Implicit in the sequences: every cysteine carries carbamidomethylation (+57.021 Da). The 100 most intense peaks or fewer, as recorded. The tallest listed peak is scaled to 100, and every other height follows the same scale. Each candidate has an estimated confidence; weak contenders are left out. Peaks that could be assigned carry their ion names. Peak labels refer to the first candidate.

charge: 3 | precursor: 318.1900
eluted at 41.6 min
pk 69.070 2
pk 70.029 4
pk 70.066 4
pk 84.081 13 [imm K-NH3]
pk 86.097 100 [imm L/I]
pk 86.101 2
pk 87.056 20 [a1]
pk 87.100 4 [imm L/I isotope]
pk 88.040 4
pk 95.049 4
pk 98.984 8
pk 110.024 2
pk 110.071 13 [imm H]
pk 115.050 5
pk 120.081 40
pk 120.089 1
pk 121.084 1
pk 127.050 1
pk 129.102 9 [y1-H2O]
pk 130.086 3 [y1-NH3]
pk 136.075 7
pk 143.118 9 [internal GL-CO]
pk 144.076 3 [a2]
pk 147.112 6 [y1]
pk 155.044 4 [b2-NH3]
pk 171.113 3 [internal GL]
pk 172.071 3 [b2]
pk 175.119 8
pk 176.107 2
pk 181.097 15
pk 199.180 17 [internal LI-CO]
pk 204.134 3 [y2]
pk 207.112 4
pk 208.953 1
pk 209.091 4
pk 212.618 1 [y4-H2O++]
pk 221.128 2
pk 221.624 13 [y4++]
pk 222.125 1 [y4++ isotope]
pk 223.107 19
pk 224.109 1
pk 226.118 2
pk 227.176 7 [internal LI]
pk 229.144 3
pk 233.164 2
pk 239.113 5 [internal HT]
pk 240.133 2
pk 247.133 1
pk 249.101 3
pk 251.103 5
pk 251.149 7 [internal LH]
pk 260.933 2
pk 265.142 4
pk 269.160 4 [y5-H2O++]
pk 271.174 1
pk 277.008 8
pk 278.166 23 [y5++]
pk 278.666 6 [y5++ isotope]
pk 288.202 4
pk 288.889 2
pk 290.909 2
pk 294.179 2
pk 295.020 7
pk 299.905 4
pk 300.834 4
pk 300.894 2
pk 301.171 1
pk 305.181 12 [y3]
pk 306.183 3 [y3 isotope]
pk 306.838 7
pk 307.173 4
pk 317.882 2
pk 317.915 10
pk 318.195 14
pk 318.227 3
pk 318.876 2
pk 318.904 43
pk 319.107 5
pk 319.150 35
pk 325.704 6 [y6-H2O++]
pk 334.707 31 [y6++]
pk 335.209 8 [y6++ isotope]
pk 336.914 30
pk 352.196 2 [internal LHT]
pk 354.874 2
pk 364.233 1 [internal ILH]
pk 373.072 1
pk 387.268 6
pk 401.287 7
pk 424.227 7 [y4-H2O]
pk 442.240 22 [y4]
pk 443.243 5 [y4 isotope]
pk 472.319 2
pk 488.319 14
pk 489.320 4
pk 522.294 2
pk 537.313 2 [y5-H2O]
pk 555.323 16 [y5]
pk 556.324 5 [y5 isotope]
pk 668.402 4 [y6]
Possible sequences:
- NGLILHTGK (0.99)
Modified residues: none; Chemical formula: C42H73N13O12; Theoretical neutral mass: 951.5502 Da; Error: -2.1 ppm; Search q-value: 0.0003; Measured neutral mass: 951.548 Da

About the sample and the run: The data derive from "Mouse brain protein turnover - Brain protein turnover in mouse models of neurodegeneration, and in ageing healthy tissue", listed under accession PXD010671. Sample source (organism): Mus musculus. Conditions of this sample: medium: heavy lysine (13C6-lysine) diet. The proteins underwent trypsin digestion. The mass spectrometer used was Q Exactive, with HCD as the fragmentation method.